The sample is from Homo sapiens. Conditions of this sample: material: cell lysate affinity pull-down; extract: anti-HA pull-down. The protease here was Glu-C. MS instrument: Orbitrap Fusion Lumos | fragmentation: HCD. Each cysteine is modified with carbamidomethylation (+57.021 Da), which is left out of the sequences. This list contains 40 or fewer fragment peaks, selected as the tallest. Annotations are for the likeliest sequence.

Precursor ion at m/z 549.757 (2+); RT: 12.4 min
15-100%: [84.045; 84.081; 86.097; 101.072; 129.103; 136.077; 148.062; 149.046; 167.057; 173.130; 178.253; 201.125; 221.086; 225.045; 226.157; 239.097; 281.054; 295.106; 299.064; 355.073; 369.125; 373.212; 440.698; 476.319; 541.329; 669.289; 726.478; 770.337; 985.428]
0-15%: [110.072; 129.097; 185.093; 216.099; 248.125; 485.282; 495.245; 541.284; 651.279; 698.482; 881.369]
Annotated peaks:
m/z 84.045: Imm-E-H2O
m/z 86.097: Imm-L/I
m/z 101.072: Imm-Q
m/z 110.072: Imm-H
m/z 148.062: y1
m/z 173.130: a2
m/z 201.125: b2
m/z 440.698: y8-H2O++
m/z 651.279: y6-H2O
m/z 669.289: y6
m/z 770.337: y7
m/z 881.369: y8-NH3
m/z 985.428: y9
First choice: LSQTPGHTEE
Confidence: 0.99
Calculated mass: 1097.4989 Da | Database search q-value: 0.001 | Organism: Homo sapiens | Order not fixed by the main ion series: P5-E9